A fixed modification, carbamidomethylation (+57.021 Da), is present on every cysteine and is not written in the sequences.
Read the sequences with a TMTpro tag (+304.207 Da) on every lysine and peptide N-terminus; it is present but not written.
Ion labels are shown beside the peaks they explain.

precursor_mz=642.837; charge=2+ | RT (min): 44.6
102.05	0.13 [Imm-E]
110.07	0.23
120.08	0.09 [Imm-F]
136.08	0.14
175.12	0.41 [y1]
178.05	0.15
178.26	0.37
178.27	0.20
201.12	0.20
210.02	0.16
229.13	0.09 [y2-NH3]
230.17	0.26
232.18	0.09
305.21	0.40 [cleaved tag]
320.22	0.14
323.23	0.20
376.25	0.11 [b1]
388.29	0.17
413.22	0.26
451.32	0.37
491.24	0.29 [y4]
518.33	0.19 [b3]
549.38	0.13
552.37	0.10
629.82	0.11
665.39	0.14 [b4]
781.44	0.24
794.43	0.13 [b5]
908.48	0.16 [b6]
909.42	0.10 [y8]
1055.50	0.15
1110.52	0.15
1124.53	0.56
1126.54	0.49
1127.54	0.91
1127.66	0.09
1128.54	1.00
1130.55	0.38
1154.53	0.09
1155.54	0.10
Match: AAAFENMAR
Est. probability: 0.99
PTMs: only the fixed ones; Calculated monoisotopic mass: 1283.6617 Da; Bond coverage: 6 of 8; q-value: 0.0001; Protein match: Uncharacterized protein C4orf54 homolog (E0CYV9); Species: Mus musculus; Precursor neutral mass: 1283.659 Da; Order taken from the database: M7-A8

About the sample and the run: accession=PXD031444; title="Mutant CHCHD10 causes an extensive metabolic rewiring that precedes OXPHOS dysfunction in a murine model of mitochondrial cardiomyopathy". Sampled organism(s): Mus musculus. Experimental condition: material: heart. The digestion used trypsin. Instrument: Orbitrap Fusion Lumos; fragmentation: HCD.